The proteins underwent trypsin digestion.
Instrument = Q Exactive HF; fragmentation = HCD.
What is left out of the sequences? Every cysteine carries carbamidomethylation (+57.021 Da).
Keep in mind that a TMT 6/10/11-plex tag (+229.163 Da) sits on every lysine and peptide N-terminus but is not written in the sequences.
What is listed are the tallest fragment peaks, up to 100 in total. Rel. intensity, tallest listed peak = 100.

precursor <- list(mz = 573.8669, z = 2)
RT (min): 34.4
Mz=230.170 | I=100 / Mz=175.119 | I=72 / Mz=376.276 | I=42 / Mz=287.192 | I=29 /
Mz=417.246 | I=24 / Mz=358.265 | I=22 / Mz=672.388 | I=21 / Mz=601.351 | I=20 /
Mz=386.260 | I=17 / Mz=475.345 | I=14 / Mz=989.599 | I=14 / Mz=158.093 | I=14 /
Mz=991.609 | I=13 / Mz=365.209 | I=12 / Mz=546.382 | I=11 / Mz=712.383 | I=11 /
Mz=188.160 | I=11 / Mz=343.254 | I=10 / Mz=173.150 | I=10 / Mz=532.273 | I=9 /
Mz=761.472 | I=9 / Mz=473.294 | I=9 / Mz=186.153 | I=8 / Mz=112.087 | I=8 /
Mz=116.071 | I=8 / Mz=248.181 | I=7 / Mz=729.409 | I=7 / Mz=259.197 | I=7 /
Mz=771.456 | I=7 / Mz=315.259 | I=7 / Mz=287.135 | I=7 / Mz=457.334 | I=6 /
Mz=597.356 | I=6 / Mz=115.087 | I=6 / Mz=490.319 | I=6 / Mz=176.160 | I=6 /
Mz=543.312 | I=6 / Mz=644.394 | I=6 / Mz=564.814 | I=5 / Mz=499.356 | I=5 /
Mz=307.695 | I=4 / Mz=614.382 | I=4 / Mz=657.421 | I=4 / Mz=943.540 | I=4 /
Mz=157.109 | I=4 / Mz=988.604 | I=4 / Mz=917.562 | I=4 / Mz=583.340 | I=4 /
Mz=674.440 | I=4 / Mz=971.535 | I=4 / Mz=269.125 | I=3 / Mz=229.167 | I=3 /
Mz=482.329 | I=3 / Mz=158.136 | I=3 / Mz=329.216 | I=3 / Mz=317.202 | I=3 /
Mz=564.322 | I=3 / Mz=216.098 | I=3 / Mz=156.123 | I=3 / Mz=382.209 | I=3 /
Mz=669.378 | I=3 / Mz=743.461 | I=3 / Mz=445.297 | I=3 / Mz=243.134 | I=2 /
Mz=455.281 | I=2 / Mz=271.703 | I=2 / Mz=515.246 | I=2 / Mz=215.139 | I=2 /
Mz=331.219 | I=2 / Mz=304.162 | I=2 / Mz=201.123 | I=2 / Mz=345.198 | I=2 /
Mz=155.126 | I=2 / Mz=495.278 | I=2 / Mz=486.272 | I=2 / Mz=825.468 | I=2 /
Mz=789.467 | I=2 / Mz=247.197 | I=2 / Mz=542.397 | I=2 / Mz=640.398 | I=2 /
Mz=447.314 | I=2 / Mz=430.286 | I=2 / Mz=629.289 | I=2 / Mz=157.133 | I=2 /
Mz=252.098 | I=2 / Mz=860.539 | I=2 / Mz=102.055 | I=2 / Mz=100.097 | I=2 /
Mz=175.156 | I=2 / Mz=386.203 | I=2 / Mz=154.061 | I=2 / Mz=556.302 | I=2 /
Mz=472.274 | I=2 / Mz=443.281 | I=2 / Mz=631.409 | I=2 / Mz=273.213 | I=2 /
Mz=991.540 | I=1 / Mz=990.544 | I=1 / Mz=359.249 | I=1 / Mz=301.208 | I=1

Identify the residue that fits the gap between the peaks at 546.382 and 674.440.
The peaks are 128.058 apart, matching glutamine (Q) with residue mass 128.059.

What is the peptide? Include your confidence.
GVSQAVK (confidence 0.99)

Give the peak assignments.
230.170 intact tag, 259.197 a1, 269.125 SQA-18 internal, 287.135 SQA internal, 287.192 b1, 358.265 a2, 359.249 y1-17, 376.276 y1, 386.203 VSQA internal, 386.260 b2, 445.297 a3, 455.281 b3-18, 457.334 y2-18, 473.294 b3, 475.345 y2, 546.382 y3, 583.340 b4-18, 601.351 b4, 644.394 a5, 672.388 b5, 674.440 y4, 743.461 y5-18, 761.472 y5, 771.456 b6, 860.539 y6

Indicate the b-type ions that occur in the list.
b1, b2, b3, b4, b5 and b6.